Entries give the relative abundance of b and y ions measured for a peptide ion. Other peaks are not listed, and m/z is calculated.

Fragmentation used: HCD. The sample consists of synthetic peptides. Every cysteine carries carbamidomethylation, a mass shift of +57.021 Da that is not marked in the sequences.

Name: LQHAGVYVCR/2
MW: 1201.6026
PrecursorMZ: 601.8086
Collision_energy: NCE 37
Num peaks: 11
175.119 230 y1
242.150 60 b2
335.150 60 y2
379.209 190 b3
434.218 50 y3
481.237 190 y8++
597.281 190 y4
696.350 80 y5
753.371 869 y6
824.408 999 y7
961.467 370 y8

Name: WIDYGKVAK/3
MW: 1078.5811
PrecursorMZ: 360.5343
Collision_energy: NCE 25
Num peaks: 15
147.113 310 y1
218.150 270 y2
223.160 30 y4++
251.671 80 y5++
300.171 40 b2
317.218 310 y3
333.203 999 y6++
390.716 460 y7++
415.198 20 b3
445.313 80 y4
447.258 839 y8++
467.245 20 b8++
502.335 579 y5
665.398 470 y6
780.425 589 y7

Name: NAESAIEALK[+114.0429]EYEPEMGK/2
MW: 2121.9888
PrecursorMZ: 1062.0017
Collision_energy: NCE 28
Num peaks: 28
186.087 150 b2
204.134 170 y2
315.130 120 b3
335.175 130 y3
402.162 70 b4
464.217 50 y4
473.199 260 b5
561.270 999 y5
586.283 170 b6
690.313 170 y6
715.326 110 b7
786.363 220 b8
853.376 210 y7
899.447 140 b9
904.940 70 y15++
969.462 90 y16++
982.419 380 y8
1004.980 160 y17++
1141.585 100 b10
1224.557 370 y9
1270.627 50 b11
1337.641 260 y10
1408.678 290 y11
1433.691 80 b12
1537.720 360 y12
1562.733 130 b13
1650.804 100 y13
1721.841 60 y14

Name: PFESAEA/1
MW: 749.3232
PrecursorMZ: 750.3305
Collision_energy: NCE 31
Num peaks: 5
245.128 879 b2
374.171 999 b3
461.203 360 b4
532.240 280 b5
661.283 230 b6

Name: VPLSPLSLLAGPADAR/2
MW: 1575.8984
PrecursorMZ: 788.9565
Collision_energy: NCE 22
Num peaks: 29
175.119 30 y1
197.128 190 b2
246.156 519 y2
310.213 210 b3
361.183 20 y3
397.245 779 b4
494.297 20 b5
529.273 210 y5
586.294 849 y6
590.838 380 y12++
607.381 130 b6
634.354 170 y13++
657.331 529 y7
690.896 60 y14++
694.413 80 b7
739.422 939 y15++
770.416 430 y8
807.497 170 b8
883.500 160 y9
920.582 240 b9
970.532 220 y10
991.619 460 b10
1048.640 140 b11
1083.616 50 y11
1180.668 999 y12
1216.730 20 b13
1267.700 290 y13
1331.757 260 b14
1380.785 180 y14

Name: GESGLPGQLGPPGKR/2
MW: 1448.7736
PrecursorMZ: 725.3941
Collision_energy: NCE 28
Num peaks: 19
175.119 42 y1
187.071 42 b2
274.103 42 b3
331.125 70 b4
444.209 141 b5
457.288 14 y4
503.793 703 y10++
554.341 98 y5
560.335 42 y11++
588.846 28 y12++
611.362 183 y6
632.362 98 y13++
724.446 98 y7
726.342 28 b8
839.426 28 b9
852.505 28 y8
896.447 28 b10
909.526 70 y9
1006.579 999 y10

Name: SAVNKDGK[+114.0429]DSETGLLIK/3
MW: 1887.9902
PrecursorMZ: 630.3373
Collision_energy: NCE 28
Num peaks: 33
147.113 130 y1
159.076 420 b2
258.145 130 b3
260.197 100 y2
372.188 30 b4
373.281 60 y3
457.738 40 b8++
486.365 20 y4
500.283 20 b5
515.252 70 b9++
543.386 100 y5
558.768 10 b10++
615.310 80 b6
623.289 30 b11++
637.851 50 y11++
644.434 250 y6
672.331 30 b7
673.813 20 b12++
695.365 60 y12++
702.323 10 b13++
758.866 60 b14++
759.412 260 y13++
773.477 130 y7
815.408 50 b15++
816.434 929 y14++
860.509 240 y8
865.968 999 y15++
871.950 30 b16++
901.486 60 y16++
914.469 20 b8
975.536 270 y9
1029.496 10 b9
1389.722 40 y12

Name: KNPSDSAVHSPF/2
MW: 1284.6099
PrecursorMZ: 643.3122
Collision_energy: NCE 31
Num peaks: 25
166.086 30 y1
243.145 220 b2
263.139 999 y2
340.198 10 b3
350.171 270 y3
427.230 10 b4
468.730 200 b9++
487.230 150 y4
512.246 300 b10++
522.243 140 y10++
542.257 50 b5
560.773 50 b11++
579.265 60 y11++
586.298 60 y5
629.289 10 b6
657.336 20 y6
700.326 40 b7
744.367 60 y7
799.394 170 b8
859.394 30 y8
936.453 190 b9
946.427 40 y9
1023.485 390 b10
1043.479 460 y10
1157.522 80 y11

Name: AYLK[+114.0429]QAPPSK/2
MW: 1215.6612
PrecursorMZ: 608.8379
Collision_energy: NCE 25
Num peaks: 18
147.113 50 y1
234.145 30 y2
235.108 210 b2
331.198 120 y3
348.192 60 b3
428.250 999 y4
435.246 110 y7++
491.788 440 y8++
499.287 180 y5
573.319 120 y9++
590.330 120 b4
627.346 250 y6
718.388 90 b5
789.425 509 b6
869.484 310 y7
886.478 70 b7
982.568 230 y8
1070.563 40 b9

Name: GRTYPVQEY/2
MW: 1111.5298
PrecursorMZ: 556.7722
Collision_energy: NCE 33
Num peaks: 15
182.081 659 y1
214.130 30 b2
288.150 569 b5++
311.124 60 y2
315.178 50 b3
337.685 100 b6++
401.714 80 b7++
439.182 40 y3
466.235 50 b8++
478.241 519 b4
575.294 70 b5
635.304 40 y5
674.362 999 b6
802.421 739 b7
931.463 310 b8

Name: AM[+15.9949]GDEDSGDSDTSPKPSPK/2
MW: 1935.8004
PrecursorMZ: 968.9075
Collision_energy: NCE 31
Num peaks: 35
147.113 40 y1
219.080 460 b2
244.166 599 y2
276.101 110 b3
331.198 120 y3
391.128 340 b4
428.250 999 y4
520.171 160 b5
522.272 30 y10++
556.345 80 y5
608.296 40 y12++
635.198 230 b6
651.812 140 y13++
653.398 769 y6
709.326 100 y14++
722.230 40 b7
740.430 370 y7
773.847 200 y15++
779.251 40 b8
831.360 60 y16++
841.478 599 y8
859.871 559 y17++
894.278 200 b9
933.389 190 y18++
956.505 220 y9
1043.537 659 y10
1096.337 140 b11
1158.564 220 y11
1215.585 609 y12
1302.617 769 y13
1417.644 480 y14
1509.565 50 b15
1546.687 230 y15
1693.649 50 b17
1718.735 400 y17

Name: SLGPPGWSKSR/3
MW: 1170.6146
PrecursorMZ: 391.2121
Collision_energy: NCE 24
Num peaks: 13
175.119 10 y1
201.123 180 b2
258.145 20 b3
262.151 20 y2
390.246 10 y3
409.219 220 y7++
457.746 320 y8++
477.278 60 y4
486.257 999 y9++
542.799 20 y10++
663.357 30 y5
720.379 90 y6
817.432 539 y7

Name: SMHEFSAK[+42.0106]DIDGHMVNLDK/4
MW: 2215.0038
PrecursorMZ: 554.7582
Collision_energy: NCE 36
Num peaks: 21
147.113 999 y1
245.137 50 y4++
262.140 490 y2
356.139 659 b3
375.224 220 y3
428.721 310 y7++
457.232 350 y8++
476.238 110 y12+++
485.181 949 b4
489.267 350 y4
514.745 549 y9++
538.229 290 b9++
571.287 390 y10++
588.335 420 y5
628.801 739 y11++
632.250 370 b5
713.853 190 y12++
790.319 190 b7
856.435 190 y7
913.456 290 y8
1028.483 310 y9

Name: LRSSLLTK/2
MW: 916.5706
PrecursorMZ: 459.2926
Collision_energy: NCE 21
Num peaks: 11
147.113 719 y1
248.160 729 y2
270.192 50 b2
335.716 30 b6++
361.245 90 y3
386.240 180 b7++
557.341 280 b5
561.361 20 y5
648.393 100 y6
670.425 999 b6
771.472 799 b7